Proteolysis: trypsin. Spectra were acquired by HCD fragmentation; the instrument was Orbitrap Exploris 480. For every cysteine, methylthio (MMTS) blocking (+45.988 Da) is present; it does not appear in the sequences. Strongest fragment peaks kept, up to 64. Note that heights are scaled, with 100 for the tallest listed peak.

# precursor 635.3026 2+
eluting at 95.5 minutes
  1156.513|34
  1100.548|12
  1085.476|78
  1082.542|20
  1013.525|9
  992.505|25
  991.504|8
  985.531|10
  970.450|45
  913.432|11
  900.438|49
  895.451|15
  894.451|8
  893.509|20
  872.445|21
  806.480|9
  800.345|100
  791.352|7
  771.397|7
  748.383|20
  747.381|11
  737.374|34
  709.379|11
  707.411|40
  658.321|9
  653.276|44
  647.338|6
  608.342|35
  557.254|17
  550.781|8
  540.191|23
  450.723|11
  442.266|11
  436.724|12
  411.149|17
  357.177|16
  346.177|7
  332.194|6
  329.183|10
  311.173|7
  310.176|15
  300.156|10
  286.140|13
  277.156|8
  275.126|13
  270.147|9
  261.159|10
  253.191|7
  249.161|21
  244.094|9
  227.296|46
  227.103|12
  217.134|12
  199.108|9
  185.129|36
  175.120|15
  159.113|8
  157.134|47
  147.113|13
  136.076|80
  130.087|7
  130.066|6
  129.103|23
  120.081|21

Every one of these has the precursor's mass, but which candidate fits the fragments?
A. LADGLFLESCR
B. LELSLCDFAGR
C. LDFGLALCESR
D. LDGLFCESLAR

Best fit: A
How many b and y ions does each candidate match? 12 for A, 2 for B, 4 for C and 3 for D.

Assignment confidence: secure
Ions assigned: 800.345 (y6), 1085.476 (y9), 157.134 (a2), 970.450 (y8), 653.276 (y5), 185.129 (b2), 1156.513 (y10), 540.191 (y4), 120.081 (F immonium), 411.149 (y3), 357.177 (b4), 175.120 (y1), 286.140 (int(DGL)), 913.432 (y7), 329.183 (a4), 300.156 (b3), 244.094 (int(ADG))